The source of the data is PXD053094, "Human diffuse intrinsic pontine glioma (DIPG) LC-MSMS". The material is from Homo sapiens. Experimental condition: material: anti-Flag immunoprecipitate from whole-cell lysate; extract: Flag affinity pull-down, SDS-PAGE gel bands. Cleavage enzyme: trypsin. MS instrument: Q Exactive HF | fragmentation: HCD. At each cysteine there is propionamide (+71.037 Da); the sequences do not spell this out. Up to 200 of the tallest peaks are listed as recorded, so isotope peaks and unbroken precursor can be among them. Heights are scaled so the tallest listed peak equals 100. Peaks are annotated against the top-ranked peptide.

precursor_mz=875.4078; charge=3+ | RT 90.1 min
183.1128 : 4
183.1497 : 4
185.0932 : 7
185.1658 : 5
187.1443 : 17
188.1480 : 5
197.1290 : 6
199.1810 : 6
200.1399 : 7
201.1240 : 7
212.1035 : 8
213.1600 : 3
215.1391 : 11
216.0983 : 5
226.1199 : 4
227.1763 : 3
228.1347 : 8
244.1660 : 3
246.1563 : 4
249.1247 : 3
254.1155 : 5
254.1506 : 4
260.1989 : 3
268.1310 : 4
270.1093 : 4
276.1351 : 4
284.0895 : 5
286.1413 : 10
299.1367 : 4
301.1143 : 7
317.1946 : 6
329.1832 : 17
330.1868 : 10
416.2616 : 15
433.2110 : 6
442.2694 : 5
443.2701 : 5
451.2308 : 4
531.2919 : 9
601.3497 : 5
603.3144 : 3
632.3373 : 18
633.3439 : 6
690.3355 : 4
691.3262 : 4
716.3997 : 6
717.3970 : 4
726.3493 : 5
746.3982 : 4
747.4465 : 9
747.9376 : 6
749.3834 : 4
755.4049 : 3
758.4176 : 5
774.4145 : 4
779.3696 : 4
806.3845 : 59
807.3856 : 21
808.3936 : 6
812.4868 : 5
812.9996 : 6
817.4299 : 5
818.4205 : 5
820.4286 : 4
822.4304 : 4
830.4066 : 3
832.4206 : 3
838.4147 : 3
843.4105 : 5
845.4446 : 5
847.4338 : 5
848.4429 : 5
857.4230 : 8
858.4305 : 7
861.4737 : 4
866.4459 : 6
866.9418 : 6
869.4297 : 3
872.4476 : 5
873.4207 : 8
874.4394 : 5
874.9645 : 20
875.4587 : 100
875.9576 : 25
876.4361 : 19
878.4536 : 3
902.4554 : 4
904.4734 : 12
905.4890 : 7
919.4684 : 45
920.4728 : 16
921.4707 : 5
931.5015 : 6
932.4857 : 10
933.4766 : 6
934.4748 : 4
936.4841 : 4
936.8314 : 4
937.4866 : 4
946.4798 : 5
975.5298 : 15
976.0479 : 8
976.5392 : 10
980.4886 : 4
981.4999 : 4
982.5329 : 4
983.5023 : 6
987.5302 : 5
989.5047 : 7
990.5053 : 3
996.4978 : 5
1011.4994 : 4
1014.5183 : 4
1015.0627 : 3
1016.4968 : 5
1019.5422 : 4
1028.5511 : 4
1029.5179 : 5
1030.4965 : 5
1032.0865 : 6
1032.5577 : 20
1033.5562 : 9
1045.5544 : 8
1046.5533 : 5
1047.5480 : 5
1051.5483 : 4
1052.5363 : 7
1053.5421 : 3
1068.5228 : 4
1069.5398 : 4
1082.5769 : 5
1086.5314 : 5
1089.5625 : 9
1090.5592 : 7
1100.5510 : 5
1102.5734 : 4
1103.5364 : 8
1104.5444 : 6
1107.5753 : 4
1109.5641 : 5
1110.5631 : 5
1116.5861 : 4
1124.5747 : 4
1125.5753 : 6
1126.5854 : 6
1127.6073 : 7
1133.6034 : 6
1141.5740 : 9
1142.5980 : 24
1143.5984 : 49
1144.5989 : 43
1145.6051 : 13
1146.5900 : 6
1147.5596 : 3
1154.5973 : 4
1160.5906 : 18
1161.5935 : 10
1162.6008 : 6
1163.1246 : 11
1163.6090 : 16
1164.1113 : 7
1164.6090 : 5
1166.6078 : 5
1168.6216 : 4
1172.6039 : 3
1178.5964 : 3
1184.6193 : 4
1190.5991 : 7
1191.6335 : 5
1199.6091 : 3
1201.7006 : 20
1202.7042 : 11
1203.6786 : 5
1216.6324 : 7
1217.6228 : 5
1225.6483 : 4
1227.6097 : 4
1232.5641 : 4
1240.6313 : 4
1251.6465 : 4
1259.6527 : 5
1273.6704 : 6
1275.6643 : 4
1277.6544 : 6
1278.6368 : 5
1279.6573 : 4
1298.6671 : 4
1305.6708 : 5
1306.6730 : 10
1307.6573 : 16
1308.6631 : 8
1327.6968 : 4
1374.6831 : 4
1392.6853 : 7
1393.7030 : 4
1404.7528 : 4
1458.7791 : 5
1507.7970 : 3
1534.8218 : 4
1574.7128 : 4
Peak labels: y2 at 246.1563; y3 at 317.1946; y4 at 416.2616; y5 at 531.2919; y6 at 632.3373; y7 at 806.3845; y8 at 919.4684; y9 at 1032.5577; y10 at 1133.6034; y12 at 1277.6544; y13 at 1392.6853; b6 at 726.3493; b7 at 873.4207; b10 at 1232.5641; y8-NH3 at 902.4554; y8-H2O²⁺ at 451.2308; y10-NH3 at 1116.5861; y11-H2O at 1172.6039; y12-H2O at 1259.6527; y13-H2O at 1374.6831; b2-H2O at 185.0932; b3-H2O at 286.1413; b4-H2O at 433.2110; int NAD at 301.1143; y6 13C at 633.3439; y7 13C at 807.3856; y7 13C2 at 808.3936; y8 13C at 920.4728; y8 13C2 at 921.4707; y9 13C at 1033.5562
Best hit: TTTFFQFCNADSGTLLCTDVAAR (prob. 99%)
PTMs: only the fixed ones
Chemical formula: C113H174N30O38S2
Monoisotopic mass: 2623.2047 Da
Precursor mass error: -1.2 ppm
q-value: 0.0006
Protein match: ATP-dependent RNA helicase DDX18 (DDX18, Q9NVP1)
Protein's organism: Homo sapiens
Neutral mass: 2623.202 Da